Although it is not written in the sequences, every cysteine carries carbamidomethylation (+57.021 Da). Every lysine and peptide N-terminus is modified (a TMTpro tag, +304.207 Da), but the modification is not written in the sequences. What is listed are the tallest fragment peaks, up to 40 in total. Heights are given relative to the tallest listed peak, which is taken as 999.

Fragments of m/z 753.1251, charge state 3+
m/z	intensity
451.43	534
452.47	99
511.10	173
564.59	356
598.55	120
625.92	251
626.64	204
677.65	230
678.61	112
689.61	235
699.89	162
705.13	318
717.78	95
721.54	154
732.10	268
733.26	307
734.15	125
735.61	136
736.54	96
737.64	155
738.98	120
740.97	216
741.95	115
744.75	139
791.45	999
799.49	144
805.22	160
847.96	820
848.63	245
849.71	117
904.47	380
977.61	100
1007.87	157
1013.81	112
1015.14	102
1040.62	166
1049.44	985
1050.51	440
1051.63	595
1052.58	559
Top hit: SKPVTEGTGDIIK (confident)
Chemical formula: C82[13C]21H176N18[15N]6O30 | Bond coverage: 7 of 12 | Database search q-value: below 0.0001 | From protein: GRIP and coiled-coil domain-containing protein 2 (GCC2, Q8IWJ2) | Residues: 60-72 | Taxon: Homo sapiens
Fragment ions:
y1 451.43
y1 13C 452.47
b4^2 511.10
y2 564.59
b6^2 625.92
y3 677.65
y3 13C 678.61
b8^2 705.13
y11^2 717.78
b11^2 847.96
b12^2 904.47
y7 1007.87

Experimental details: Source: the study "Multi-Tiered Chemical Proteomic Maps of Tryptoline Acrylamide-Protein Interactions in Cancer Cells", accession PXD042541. Sample from Homo sapiens. Experimental condition: strain: Ramos; material: cells. Proteolysis: trypsin. Fragmented by CID. MS2 resolution: low (0.5 m/z tolerance).